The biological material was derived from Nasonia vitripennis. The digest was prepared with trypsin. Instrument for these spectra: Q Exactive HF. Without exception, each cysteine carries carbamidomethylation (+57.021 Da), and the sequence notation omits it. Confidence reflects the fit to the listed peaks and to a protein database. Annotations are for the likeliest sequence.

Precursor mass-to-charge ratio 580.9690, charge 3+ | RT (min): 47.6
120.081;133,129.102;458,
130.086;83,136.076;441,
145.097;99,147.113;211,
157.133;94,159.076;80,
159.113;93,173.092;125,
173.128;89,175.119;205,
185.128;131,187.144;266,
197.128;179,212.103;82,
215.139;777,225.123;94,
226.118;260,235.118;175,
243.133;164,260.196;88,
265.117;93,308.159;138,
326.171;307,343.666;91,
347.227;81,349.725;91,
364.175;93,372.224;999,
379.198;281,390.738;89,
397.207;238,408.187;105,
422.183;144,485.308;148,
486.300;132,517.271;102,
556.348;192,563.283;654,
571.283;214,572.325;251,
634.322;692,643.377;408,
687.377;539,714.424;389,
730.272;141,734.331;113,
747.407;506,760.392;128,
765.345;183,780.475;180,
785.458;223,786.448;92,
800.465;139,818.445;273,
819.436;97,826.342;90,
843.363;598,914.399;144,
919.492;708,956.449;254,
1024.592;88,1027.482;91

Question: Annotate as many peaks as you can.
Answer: y1-H2O = 129.102 | y1-NH3 = 130.086 | imm. Y = 136.076 | y1 = 147.113 | y3 = 372.224 | b7++ = 422.183 | y4 = 485.308 | y5 = 556.348 | y6 = 643.377 | y7 = 714.424 | y8 = 785.458 | b7-NH3 = 826.342 | b7 = 843.363 | b8 = 956.449 | b9 = 1027.482

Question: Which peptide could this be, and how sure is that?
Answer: LGEHNYELAASALPQK - almost certain

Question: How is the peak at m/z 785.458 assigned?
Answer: m/z 785.458 corresponds to y8, i.e. the last 8 residues (AASALPQK), charge 1+.

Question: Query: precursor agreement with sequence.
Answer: Since the calculated m/z is 580.9687, the error works out to +0.5 ppm.